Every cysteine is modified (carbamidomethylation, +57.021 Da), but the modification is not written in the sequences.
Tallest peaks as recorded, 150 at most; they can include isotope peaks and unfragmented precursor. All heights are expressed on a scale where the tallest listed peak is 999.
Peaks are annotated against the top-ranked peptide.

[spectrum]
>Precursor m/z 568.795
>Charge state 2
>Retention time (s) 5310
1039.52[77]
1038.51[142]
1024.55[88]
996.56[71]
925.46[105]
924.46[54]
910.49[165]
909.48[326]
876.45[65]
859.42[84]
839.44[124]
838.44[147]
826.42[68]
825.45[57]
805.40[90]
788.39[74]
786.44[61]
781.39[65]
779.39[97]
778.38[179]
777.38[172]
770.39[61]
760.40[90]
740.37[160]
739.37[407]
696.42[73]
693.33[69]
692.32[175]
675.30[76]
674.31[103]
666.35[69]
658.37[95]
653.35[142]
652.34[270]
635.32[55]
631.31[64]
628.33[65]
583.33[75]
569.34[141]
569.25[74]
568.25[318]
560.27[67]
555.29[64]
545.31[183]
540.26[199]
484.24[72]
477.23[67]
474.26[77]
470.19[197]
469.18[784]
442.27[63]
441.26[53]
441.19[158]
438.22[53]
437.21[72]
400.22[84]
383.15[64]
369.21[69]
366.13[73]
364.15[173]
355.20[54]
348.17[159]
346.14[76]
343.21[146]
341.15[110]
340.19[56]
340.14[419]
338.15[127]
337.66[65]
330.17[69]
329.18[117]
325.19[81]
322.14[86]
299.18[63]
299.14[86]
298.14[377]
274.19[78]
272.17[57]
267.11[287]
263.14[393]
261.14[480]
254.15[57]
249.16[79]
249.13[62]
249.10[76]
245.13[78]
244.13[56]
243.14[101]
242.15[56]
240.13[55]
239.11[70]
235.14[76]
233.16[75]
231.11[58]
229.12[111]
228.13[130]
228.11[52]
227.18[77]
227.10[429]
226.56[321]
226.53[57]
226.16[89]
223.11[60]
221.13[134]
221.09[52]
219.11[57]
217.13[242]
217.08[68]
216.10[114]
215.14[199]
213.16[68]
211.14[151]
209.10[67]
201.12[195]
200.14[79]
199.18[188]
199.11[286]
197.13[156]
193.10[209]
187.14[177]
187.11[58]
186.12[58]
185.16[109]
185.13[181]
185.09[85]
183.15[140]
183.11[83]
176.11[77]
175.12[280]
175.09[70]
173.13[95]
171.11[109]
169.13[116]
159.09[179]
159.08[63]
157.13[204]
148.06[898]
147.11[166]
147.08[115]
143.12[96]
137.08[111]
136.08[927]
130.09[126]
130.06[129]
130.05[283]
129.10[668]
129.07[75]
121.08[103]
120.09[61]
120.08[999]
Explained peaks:
148.06	y1
261.14	y2
249.13	b2
364.15	b3
477.23	b4
692.32	b6
805.40	b7
876.45	b8
130.05	y1-H2O
243.14	y2-H2O
231.11	b2-H2O
346.14	b3-H2O
674.31	b6-H2O
675.30	b6-NH3
788.39	b7-NH3
859.42	b8-NH3
221.13	a2
560.27	precursor-NH3²⁺
329.18	int(ITN)
330.17	int(TDI)
400.22	int(TNLA)
442.27	int(ITNL)
120.08	imm F
121.08	imm F isotope
Top candidate: FTDITNLALE
Estimated confidence: 99%
Modified residues: none
Molecular formula: C51H81N11O18
Monoisotopic mass: 1135.5761 Da
Explained intensity: 20%
Bond coverage: 7 of 9
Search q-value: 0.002
Protein match: Uncharacterized stress-induced protein (Ferpe_1961, H9UER6)
Residues whose order the peaks leave open: F1-T2, T5-N6

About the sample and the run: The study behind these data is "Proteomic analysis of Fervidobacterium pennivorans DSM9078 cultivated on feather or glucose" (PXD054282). Species: Fervidobacterium pennivorans DSM 9078. Conditions of this sample: strain: DSM 9078; genome: CP003260. Digest: trypsin. Acquisition instrument: Orbitrap Exploris 480.